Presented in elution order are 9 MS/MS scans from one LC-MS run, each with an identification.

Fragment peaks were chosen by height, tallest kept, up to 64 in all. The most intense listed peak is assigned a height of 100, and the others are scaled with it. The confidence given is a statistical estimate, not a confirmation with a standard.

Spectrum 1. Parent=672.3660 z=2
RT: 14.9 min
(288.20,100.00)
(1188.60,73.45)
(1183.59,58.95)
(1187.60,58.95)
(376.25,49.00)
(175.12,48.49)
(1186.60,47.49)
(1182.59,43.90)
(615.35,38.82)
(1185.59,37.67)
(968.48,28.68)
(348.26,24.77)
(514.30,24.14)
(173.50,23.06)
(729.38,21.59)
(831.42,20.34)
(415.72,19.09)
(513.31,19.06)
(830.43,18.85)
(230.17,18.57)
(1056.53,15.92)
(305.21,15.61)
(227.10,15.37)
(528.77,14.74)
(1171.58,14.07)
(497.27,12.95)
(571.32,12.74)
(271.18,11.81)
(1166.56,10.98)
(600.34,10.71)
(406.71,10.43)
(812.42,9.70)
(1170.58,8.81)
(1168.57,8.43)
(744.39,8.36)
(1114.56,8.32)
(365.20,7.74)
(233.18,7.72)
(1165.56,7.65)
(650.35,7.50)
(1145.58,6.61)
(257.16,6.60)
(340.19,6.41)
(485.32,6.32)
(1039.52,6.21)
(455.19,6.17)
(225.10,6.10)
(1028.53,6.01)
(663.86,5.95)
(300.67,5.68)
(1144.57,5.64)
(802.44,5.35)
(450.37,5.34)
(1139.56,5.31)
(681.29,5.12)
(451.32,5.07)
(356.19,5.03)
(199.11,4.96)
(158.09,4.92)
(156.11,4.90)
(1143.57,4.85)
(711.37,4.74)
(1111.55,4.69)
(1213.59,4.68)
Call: (tmtpro)-AHSETPEIR (confidence 99%)
Chemical formula: C51[13C]7H95N15[15N]2O19; Calculated monoisotopic mass: 1342.7166 Da; Neutral mass: 1342.717 Da
Peak annotations: 175.12 (y1+), 288.20 (y2+), 514.30 (y4+), 615.35 (y5+), 744.39 (y6+), 831.42 (y7+), 968.48 (y8+), 376.25 (b1+), 513.31 (b2+), 600.34 (b3+), 729.38 (b4+), 365.20 (b4++), 830.43 (b5+), 415.72 (b5++), 1056.53 (b7+), 528.77 (b7++), 158.09 (y1-NH3+), 271.18 (y2-NH3+), 497.27 (y4-NH3+), 711.37 (b4-H2O+), 356.19 (b4-H2O++), 812.42 (b5-H2O+), 406.71 (b5-H2O++), 348.26 (a1+), 485.32 (a2+), 802.44 (a5+), 1028.53 (a7+), 663.86 (p-NH3++), 199.11 (int TP), 225.10 (int HS), 227.10 (int PE), 340.19 (int PEI), 455.19 (int HSET), 305.21 (whole tag)

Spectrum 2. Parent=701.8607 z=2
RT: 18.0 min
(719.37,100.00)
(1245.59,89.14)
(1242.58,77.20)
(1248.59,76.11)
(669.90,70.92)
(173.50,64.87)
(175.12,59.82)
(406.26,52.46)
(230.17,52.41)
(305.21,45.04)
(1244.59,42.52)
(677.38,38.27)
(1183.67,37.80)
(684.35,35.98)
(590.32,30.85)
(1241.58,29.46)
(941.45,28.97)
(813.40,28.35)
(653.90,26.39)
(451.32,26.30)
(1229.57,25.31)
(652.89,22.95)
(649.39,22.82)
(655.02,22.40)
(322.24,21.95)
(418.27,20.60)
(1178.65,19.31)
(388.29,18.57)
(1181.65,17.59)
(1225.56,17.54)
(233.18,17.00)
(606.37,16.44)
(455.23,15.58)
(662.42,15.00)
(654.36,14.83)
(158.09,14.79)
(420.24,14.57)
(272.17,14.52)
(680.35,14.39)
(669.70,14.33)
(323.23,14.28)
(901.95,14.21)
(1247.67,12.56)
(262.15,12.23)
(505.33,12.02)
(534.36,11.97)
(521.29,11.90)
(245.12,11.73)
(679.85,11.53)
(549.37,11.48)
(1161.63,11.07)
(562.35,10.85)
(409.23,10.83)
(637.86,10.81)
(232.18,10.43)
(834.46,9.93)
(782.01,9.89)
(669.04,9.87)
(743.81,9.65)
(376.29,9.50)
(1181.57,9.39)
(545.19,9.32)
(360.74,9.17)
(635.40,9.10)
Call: (tmtpro)-TYDEQVTSR (confidence 98%)
Chemical formula: C53[13C]7H96N14[15N]2O22; Calculated monoisotopic mass: 1401.7061 Da; Neutral mass: 1401.707 Da
Peak annotations: 175.12 (y1+), 262.15 (y2+), 590.32 (y5+), 719.37 (y6+), 406.26 (b1+), 684.35 (b3+), 813.40 (b4+), 941.45 (b5+), 158.09 (y1-NH3+), 245.12 (y2-NH3+), 305.21 (whole tag)

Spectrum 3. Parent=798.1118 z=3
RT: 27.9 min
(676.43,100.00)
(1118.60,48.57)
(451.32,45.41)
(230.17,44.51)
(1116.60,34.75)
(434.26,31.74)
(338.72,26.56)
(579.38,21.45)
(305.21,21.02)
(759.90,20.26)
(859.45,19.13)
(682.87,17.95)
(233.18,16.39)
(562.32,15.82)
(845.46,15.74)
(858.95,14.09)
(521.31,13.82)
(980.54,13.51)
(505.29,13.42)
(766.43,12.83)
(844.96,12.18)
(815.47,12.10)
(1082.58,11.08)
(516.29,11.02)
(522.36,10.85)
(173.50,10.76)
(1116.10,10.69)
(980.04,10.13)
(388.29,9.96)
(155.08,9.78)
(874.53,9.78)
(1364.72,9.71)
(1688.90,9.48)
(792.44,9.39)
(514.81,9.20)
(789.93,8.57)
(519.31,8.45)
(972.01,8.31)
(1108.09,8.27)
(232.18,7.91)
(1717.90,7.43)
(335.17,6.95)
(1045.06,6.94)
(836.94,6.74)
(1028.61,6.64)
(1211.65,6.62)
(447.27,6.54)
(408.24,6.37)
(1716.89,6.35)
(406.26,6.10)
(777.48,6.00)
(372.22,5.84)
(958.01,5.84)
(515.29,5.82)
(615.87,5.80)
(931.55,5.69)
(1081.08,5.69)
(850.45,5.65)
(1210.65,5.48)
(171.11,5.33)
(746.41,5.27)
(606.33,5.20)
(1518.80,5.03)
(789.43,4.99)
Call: (tmtpro)-EAGPRPPGSGPGPGPTPGAK(tmtpro) (confidence 99%)
Chemical formula: C93[13C]14H172N26[15N]4O31; Calculated monoisotopic mass: 2391.3156 Da; Protein match: Protein bassoon (Bsn, O88778); Location: 391-410; Species: Rattus norvegicus; Neutral mass: 2391.314 Da
Peak annotations: 451.32 (y1+), 522.36 (y2+), 579.38 (y3+), 676.43 (y4+), 338.72 (y4++), 777.48 (y5+), 874.53 (y6+), 931.55 (y7+), 1028.61 (y8+), 514.81 (y8++), 789.43 (y15++), 980.04 (y19++), 434.26 (b1+), 505.29 (b2+), 562.32 (b3+), 815.47 (b5+), 408.24 (b5++), 1210.65 (b10+), 1364.72 (b12+), 682.87 (b12++), 1518.80 (b14+), 759.90 (b14++), 1716.89 (b16+), 858.95 (b16++), 850.45 (b16-NH3++), 406.26 (a1+), 1688.90 (a16+), 792.44 (p-NH3+++), 155.08 (int GP), 305.21 (whole tag), 789.93 (y15++ isotope), 859.45 (b16++ isotope), 980.54 (y19++ isotope), 1211.65 (b10+ isotope), 1717.90 (b16+ isotope)

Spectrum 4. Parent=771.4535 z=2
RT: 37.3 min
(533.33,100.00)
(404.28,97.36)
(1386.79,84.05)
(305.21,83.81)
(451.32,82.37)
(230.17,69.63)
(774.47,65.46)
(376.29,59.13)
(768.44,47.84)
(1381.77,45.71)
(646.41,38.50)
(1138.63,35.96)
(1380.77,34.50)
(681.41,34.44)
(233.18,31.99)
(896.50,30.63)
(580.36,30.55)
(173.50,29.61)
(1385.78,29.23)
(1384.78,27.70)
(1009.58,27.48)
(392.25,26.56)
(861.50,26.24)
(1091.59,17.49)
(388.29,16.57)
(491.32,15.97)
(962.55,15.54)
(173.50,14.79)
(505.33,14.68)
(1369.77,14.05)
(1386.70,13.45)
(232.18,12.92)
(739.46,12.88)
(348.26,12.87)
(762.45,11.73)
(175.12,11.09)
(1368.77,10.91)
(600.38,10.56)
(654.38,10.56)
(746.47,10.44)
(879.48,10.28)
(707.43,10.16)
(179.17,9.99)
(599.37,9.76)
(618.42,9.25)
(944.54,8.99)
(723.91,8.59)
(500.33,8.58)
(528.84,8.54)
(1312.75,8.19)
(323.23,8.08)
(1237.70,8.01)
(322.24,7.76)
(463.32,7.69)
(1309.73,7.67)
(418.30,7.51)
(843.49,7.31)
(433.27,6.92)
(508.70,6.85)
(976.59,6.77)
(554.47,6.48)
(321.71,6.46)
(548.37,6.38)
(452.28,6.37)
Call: (tmtpro)-DLIQSTEK(tmtpro) (confidence 98%)
Chemical formula: C55[13C]14H118N12[15N]4O22; Calculated monoisotopic mass: 1540.8958 Da; Protein match: Similar to human chromosome 10 open reading frame 67 (C17h10orf67, D4ADD9); Location: 66-73; Species: Rattus norvegicus; Neutral mass: 1540.892 Da
Peak annotations: 451.32 (y1+), 580.36 (y2+), 681.41 (y3+), 768.44 (y4+), 896.50 (y5+), 1009.58 (y6+), 533.33 (b2+), 646.41 (b3+), 774.47 (b4+), 861.50 (b5+), 962.55 (b6+), 1091.59 (b7+), 879.48 (y5-NH3+), 843.49 (b5-H2O+), 944.54 (b6-H2O+), 392.25 (a1+), 505.33 (a2+), 618.42 (a3+), 746.47 (a4+), 762.45 (p-H2O++), 305.21 (whole tag)

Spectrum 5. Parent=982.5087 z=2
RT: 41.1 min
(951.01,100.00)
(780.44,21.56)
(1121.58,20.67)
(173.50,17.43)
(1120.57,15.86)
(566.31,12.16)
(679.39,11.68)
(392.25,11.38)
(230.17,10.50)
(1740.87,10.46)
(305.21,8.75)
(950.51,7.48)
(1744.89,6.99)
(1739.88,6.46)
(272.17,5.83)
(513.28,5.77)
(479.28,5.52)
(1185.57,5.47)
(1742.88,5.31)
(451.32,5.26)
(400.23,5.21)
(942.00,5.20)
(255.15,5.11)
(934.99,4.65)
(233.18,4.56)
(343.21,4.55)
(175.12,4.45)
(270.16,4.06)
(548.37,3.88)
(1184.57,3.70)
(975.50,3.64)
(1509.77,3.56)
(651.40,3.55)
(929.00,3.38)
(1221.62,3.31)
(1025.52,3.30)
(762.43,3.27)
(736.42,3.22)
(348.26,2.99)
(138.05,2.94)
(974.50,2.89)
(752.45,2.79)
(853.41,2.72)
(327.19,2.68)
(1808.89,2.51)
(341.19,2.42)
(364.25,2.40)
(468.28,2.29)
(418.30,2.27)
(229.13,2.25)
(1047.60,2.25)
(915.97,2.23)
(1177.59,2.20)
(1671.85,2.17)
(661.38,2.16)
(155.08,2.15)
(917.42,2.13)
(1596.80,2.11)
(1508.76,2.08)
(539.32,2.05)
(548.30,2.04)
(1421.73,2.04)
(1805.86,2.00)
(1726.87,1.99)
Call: (tmtpro)-SSSLTPGLGGPESM(ox)APR (confidence 99%)
Chemical formula: C76[13C]7H139N21[15N]2O29S; Calculated monoisotopic mass: 1963.0005 Da; Protein match: Shisa family member 7 (Shisa7, D3ZPJ0); Location: 248-264; Species: Rattus norvegicus; Neutral mass: 1963.003 Da
Peak annotations: 175.12 (y1+), 272.17 (y2+), 343.21 (y3+), 917.42 (y9+), 1184.57 (y12+), 392.25 (b1+), 479.28 (b2+), 566.31 (b3+), 679.39 (b4+), 780.44 (b5+), 1047.60 (b8+), 255.15 (y2-NH3+), 513.28 (y5-CH4SO+), 853.41 (y9-CH4SO+), 1120.57 (y12-CH4SO+), 1221.62 (y13-CH4SO+), 1421.73 (y15-CH4SO+), 548.30 (b3-H2O+), 661.38 (b4-H2O+), 762.43 (b5-H2O+), 364.25 (a1+), 651.40 (a4+), 752.45 (a5+), 950.51 (p-CH4SO++), 305.21 (whole tag), 1121.58 (y12-CH4SO+ isotope)

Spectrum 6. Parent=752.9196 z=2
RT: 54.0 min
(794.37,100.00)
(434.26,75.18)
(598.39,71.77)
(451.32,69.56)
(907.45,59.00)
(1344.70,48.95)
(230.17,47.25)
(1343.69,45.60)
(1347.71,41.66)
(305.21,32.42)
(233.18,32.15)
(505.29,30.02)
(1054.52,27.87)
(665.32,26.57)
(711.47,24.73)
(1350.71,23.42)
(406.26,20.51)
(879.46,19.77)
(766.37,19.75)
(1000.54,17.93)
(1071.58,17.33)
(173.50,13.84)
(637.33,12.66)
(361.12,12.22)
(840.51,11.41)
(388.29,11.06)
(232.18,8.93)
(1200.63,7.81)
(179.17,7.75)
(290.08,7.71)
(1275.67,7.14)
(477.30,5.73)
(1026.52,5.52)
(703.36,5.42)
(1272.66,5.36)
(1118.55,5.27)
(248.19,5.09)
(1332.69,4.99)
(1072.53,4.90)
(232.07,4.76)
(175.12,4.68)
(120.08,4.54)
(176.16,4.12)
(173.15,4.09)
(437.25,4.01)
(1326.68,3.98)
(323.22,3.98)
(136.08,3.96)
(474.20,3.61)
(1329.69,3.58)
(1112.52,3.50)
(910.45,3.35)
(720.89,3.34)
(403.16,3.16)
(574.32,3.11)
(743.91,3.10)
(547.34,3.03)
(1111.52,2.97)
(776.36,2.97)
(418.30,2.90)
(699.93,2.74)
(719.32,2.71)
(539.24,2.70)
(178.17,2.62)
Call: (tmtpro)-EAC(cam)EIFK(tmtpro) (confidence 99%)
Chemical formula: C55[13C]14H111N11[15N]4O19S; Calculated monoisotopic mass: 1503.8252 Da; Protein match: Rho GTPase-activating protein 39 (Arhgap39, A6HSD4); Location: 737-743; Species: Rattus norvegicus; Neutral mass: 1503.825 Da
Peak annotations: 451.32 (y1+), 598.39 (y2+), 711.47 (y3+), 840.51 (y4+), 1000.54 (y5+), 1071.58 (y6+), 434.26 (b1+), 505.29 (b2+), 665.32 (b3+), 794.37 (b4+), 907.45 (b5+), 1054.52 (b6+), 776.36 (b4-H2O+), 406.26 (a1+), 477.30 (a2+), 637.33 (a3+), 766.37 (a4+), 879.46 (a5+), 1026.52 (a6+), 743.91 (p-H2O++), 232.07 (int AC(cam)), 290.08 (int C(cam)E), 361.12 (int AC(cam)E), 403.16 (int C(cam)EI), 474.20 (int AC(cam)EI), 120.08 (F immonium), 305.21 (whole tag)

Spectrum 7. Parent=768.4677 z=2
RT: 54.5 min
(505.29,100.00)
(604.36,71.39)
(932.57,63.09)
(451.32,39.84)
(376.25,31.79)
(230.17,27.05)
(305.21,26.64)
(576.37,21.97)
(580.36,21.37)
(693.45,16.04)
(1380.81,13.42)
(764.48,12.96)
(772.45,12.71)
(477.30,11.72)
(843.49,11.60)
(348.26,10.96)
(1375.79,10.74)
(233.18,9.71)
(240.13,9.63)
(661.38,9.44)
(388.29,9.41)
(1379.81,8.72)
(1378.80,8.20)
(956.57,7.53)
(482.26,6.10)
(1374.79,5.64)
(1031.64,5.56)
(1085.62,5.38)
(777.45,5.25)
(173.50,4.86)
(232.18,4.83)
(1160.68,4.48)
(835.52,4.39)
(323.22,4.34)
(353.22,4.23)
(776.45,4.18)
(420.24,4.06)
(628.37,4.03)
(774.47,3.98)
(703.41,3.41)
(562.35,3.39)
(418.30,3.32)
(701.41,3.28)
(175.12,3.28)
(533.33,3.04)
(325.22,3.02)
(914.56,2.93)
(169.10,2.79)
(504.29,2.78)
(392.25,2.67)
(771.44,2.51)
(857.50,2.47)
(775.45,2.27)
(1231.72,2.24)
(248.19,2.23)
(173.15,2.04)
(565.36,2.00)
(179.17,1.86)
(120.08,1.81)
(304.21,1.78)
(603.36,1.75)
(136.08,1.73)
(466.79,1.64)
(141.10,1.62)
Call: (tmtpro)-AEVPAALEK(tmtpro) (confidence 99%)
Chemical formula: C57[13C]14H120N12[15N]4O20; Calculated monoisotopic mass: 1534.9216 Da; Protein match: Thiamine-triphosphatase (Thtpa, Q8CGV7); Location: 166-174; Species: Rattus norvegicus; Neutral mass: 1534.921 Da
Peak annotations: 451.32 (y1+), 580.36 (y2+), 693.45 (y3+), 764.48 (y4+), 835.52 (y5+), 932.57 (y6+), 466.79 (y6++), 1031.64 (y7+), 1160.68 (y8+), 376.25 (b1+), 505.29 (b2+), 604.36 (b3+), 701.41 (b4+), 772.45 (b5+), 843.49 (b6+), 956.57 (b7+), 1085.62 (b8+), 562.35 (y2-H2O+), 914.56 (y6-H2O+), 348.26 (a1+), 477.30 (a2+), 576.37 (a3+), 141.10 (int PA-CO), 169.10 (int PA), 240.13 (int PAA), 353.22 (int PAAL), 482.26 (int PAALE), 305.21 (whole tag)

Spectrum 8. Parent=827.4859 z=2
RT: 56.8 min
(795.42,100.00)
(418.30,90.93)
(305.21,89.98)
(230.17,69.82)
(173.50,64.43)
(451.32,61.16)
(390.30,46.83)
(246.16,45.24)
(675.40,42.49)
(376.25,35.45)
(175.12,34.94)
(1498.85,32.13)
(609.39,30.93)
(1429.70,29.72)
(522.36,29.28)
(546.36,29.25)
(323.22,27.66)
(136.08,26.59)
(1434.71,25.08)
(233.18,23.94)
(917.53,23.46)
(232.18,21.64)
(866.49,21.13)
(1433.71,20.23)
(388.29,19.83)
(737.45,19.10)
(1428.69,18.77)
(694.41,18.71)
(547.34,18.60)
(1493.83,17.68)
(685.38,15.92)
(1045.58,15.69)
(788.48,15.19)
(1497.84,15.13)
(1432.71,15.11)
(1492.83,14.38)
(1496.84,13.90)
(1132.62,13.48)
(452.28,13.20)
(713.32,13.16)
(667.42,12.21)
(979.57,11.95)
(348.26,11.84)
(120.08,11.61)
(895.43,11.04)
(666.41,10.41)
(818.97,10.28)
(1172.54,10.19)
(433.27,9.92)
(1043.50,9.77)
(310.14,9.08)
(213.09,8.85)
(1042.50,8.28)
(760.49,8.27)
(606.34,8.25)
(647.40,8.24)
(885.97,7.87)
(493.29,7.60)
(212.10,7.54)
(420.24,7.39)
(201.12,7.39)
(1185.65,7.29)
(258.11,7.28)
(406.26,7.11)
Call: (tmtpro)-IQELEQSAK(tmtpro) (confidence 99%)
Chemical formula: C60[13C]14H126N14[15N]4O23; Calculated monoisotopic mass: 1652.9594 Da; Protein match: Vesicle transport protein SEC20 (Bnip1, Q8VHI8); Location: 58-66; Species: Rattus norvegicus; Neutral mass: 1652.957 Da
Peak annotations: 451.32 (y1+), 522.36 (y2+), 609.39 (y3+), 737.45 (y4+), 866.49 (y5+), 979.57 (y6+), 418.30 (b1+), 546.36 (b2+), 675.40 (b3+), 788.48 (b4+), 917.53 (b5+), 1045.58 (b6+), 1132.62 (b7+), 1185.65 (b8-H2O+), 390.30 (a1+), 647.40 (a3+), 760.49 (a4+), 818.97 (p-NH3++), 305.21 (whole tag)

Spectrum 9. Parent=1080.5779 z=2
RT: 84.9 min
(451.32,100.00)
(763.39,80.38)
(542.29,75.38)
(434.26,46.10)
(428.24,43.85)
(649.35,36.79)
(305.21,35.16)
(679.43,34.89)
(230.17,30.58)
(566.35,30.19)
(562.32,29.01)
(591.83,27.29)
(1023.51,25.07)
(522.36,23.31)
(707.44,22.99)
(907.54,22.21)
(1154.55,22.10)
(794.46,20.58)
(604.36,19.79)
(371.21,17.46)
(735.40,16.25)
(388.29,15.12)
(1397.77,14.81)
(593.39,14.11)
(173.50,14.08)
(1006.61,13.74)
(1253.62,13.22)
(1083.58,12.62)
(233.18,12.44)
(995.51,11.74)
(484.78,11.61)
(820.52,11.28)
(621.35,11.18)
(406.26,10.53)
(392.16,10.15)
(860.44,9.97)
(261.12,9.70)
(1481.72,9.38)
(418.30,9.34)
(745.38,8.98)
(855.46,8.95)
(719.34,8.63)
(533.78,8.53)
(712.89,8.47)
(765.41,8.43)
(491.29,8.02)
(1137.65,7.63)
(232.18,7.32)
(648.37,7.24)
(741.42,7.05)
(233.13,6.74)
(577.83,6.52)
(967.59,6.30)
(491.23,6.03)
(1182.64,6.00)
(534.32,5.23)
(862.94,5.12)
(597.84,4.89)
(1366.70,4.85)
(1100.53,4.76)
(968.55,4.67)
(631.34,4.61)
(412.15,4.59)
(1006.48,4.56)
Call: (tmtpro)-EQSNPYMVLDIDK(tmtpro) (confidence 99%)
Chemical formula: C83[13C]14H156N18[15N]4O30S; Calculated monoisotopic mass: 2159.1430 Da; Protein match: Rho-associated protein kinase 2 (Rock2, Q62868); Location: 1192-1204; Species: Rattus norvegicus; Neutral mass: 2159.141 Da
Peak annotations: 451.32 (y1+), 566.35 (y2+), 679.43 (y3+), 794.46 (y4+), 907.54 (y5+), 1006.61 (y6+), 1137.65 (y7+), 1397.77 (y9+), 434.26 (b1+), 562.32 (b2+), 649.35 (b3+), 763.39 (b4+), 860.44 (b5+), 1023.51 (b6+), 1154.55 (b7+), 1253.62 (b8+), 1366.70 (b9+), 1481.72 (b10+), 631.34 (b3-H2O+), 745.38 (b4-H2O+), 1006.48 (b6-NH3+), 406.26 (a1+), 534.32 (a2+), 621.35 (a3+), 735.40 (a4+), 995.51 (a6+), 233.13 (int PY-CO), 261.12 (int PY), 392.16 (int PYM), 491.23 (int PYMV), 719.34 (int PYMVLD), 305.21 (whole tag)

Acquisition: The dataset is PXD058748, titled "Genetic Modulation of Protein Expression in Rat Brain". Organism of origin: Rattus norvegicus. Experimental condition: material: whole brain. The proteins underwent trypsin digestion. Measured on Orbitrap Fusion (HCD).